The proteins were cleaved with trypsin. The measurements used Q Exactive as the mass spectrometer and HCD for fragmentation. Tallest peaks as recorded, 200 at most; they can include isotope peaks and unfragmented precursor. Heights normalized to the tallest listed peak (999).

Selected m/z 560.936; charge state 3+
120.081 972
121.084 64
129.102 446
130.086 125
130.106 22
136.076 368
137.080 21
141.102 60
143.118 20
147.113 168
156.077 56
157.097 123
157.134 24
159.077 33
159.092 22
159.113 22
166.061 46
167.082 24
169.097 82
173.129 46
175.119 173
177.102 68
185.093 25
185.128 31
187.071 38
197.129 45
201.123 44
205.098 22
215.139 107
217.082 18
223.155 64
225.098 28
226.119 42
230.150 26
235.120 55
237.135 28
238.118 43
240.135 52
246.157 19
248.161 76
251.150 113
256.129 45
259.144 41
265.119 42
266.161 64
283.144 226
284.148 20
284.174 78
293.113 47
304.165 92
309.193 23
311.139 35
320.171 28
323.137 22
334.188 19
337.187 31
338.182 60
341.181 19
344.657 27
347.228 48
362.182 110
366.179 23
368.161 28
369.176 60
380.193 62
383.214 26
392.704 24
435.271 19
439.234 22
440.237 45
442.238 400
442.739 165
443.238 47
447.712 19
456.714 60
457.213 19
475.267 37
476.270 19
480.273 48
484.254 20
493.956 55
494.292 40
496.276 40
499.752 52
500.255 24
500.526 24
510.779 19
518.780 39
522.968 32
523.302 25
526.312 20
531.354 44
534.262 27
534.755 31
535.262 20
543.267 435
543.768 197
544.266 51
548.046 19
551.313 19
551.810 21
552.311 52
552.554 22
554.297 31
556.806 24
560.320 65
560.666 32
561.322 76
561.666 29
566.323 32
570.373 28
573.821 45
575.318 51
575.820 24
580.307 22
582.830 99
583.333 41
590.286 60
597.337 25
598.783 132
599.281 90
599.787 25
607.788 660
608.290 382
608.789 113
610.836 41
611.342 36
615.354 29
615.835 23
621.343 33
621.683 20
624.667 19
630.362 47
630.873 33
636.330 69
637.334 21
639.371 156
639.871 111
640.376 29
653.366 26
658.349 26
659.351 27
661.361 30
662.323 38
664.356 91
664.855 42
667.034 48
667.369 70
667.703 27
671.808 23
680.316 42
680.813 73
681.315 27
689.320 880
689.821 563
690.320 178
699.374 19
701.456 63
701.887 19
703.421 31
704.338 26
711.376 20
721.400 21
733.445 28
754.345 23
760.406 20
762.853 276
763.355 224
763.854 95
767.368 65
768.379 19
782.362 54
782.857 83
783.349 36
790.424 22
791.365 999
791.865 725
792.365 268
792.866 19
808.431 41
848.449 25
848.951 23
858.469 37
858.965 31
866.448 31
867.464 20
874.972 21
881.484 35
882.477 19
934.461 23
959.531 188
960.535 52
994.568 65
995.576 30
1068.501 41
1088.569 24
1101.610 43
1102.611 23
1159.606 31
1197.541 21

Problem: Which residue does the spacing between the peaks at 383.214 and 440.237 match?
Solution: Peak-to-peak difference 57.023; matches glycine (G), residue mass 57.021.

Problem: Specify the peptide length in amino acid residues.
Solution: It contains 15 residues.

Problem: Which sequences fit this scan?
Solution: VGFYESDVMGRGHAR
Posterior probability: 99%

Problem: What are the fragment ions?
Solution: 120.081: imm F, 121.084: imm F isotope, 129.102: a2, 130.106: a2 isotope, 136.076: imm Y, 137.080: imm Y isotope, 157.097: b2, 175.119: y1, 177.102: int GF-28, 205.098: int GF, 217.082: int ES, 246.157: y2, 265.119: int YE-28, 283.144: int FY-28, 284.148: int FY-28 isotope, 293.113: int YE, 304.165: b3, 311.139: int FY, 368.161: int GFY, 383.214: y3, 392.704: y7(2+), 440.237: y4, 442.238: y8(2+), 442.739: y8(2+) isotope, 443.238: y8(2+) 2nd isotope, 499.752: y9(2+), 500.255: y9(2+) isotope, 534.262: y10-18(2+), 534.755: y10-17(2+), 535.262: y10-17(2+) isotope, 543.267: y10(2+), 543.768: y10(2+) isotope, 544.266: y10(2+) 2nd isotope, 598.783: y11-18(2+), 599.281: y11-18(2+) isotope, 599.787: y11-18(2+) 2nd isotope, 607.788: y11(2+), 608.290: y11(2+) isotope, 608.789: y11(2+) 2nd isotope, 636.330: y6-17, 637.334: y6-17 isotope, 680.316: y12-18(2+), 680.813: y12-17(2+), 681.315: y12-17(2+) isotope, 689.320: y12(2+), 689.821: y12(2+) isotope, 690.320: y12(2+) 2nd isotope, 754.345: y13-17(2+), 762.853: y13(2+), 763.355: y13(2+) isotope, 763.854: y13(2+) 2nd isotope, 767.368: y7-17, 782.362: y14-18(2+), 782.857: y14-17(2+), 791.365: y14(2+), 791.865: y14(2+) isotope, 792.365: y14(2+) 2nd isotope, 792.866: y14(2+) 3rd isotope, 866.448: y8-17, 1068.501: y10-17, 1197.541: y11-17
Probable co-eluting peptide: ELHLDNNKLTRVPGGLAEHK [z=4] - 147.113: y1, 284.174: y2, 380.193: b3, 484.254: y4, 597.337: y5, 711.376: y7, 808.431: y8